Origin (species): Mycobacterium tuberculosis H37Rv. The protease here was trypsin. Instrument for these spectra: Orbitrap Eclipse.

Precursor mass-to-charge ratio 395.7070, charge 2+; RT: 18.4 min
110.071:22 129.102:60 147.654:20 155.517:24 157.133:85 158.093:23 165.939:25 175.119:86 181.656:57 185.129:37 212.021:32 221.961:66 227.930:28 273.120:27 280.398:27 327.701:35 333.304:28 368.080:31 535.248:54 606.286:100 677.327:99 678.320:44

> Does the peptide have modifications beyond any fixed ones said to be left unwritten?
No modifications to list.

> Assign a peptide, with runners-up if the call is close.
LAAASSDR
Estimated confidence: very strong
Other contenders: none in contention

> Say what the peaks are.
  157.133 a2
  158.093 y1-NH3
  175.119 y1
  185.129 b2
  273.120 y2-NH3
  535.248 y5
  606.286 y6
  677.327 y7

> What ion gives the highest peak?
At m/z 606.286: y6, corresponding to the last 6 residues (AASSDR), charge 1+.